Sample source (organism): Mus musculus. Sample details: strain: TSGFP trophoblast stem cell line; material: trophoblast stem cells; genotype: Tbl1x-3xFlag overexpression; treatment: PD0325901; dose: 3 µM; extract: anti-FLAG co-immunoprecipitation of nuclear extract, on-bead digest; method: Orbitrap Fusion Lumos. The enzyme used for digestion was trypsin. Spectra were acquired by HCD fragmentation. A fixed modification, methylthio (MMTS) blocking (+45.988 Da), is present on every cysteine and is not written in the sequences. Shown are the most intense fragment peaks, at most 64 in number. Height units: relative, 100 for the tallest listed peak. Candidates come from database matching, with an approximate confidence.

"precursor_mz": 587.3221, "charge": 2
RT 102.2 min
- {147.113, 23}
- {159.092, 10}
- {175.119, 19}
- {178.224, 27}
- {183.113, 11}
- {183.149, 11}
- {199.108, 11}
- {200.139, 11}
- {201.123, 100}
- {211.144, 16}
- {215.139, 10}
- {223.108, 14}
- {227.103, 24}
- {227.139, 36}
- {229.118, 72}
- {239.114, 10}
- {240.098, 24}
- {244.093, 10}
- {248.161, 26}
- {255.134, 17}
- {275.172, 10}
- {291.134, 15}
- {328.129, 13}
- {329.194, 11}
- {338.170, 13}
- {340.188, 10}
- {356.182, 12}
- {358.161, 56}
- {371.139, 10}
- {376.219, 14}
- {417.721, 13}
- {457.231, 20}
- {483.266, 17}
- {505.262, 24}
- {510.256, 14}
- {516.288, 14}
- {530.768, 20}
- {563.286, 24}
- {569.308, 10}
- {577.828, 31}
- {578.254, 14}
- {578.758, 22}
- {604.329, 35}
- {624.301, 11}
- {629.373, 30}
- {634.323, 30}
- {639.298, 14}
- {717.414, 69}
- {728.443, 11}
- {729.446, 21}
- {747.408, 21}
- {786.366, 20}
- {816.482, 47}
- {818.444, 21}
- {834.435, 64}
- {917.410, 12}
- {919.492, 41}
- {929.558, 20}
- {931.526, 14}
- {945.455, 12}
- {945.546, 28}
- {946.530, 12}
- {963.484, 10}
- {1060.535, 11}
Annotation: 147.113 = y1, 275.172 = y2, 376.219 = y3, 505.262 = y4, 604.329 = y5, 717.414 = y6, 816.482 = y7, 229.118 = b2, 358.161 = b3, 457.231 = b4, 201.123 = a2
Top hit: DLEVIVETQK
Certainty: very high, 99%
Other contenders: none in contention
Modified residues: none; Formula: C51H88N12O19; Precursor mass error: +0.7 ppm; Bond coverage: 8 of 9; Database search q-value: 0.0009; Protein: Kinesin-like protein KIF20B (Kif20b, Q80WE4); Protein positions: 1119-1128; Protein's organism: Mus musculus; Neutral mass: 1172.630 Da; Order not shown by the fragments: D1-L2